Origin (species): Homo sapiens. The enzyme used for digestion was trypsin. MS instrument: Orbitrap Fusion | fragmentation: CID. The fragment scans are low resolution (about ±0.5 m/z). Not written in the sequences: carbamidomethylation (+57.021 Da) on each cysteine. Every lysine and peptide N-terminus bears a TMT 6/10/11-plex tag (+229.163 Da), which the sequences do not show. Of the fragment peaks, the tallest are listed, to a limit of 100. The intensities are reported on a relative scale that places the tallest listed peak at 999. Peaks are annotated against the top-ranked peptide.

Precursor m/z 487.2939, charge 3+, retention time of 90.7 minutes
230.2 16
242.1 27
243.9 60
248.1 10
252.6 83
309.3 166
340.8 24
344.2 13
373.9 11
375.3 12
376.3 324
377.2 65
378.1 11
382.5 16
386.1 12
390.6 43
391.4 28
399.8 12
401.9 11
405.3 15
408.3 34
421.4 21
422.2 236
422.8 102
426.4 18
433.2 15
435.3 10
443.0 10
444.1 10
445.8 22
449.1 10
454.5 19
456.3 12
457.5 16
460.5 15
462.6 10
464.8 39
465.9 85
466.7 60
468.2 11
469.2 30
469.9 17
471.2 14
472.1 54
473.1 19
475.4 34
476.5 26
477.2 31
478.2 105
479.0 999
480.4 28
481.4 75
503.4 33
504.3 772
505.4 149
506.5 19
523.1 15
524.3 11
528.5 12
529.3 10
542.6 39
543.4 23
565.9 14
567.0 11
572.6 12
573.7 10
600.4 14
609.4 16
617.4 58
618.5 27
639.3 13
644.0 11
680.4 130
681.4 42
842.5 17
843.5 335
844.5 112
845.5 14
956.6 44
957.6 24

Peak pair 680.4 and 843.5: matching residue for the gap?
gap=163.1; residue=tyrosine (Y); residue mass=163.1

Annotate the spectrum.
y1 = 376.3, y2 = 504.3, y2++ = 252.6, y3 = 617.4, y3++ = 309.3, b5 = 680.4, b5++ = 340.8, b6 = 843.5, b6++ = 422.2, b7 = 956.6, b7++ = 479.0, y1 13C = 377.2, y2 13C = 505.4, y3 13C = 618.5, b5 13C = 681.4, b6 13C = 844.5, b7 13C = 957.6

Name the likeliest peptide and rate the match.
  NPPAAYIQK	0.99

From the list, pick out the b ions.
b5, b6 and b7.

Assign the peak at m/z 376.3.
The peak at m/z 376.3 comes from y1, that is, the last residue (K), charge 1+.

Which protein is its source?
Formin-like protein 1 (FMNL1, O95466), residues 78 to 86.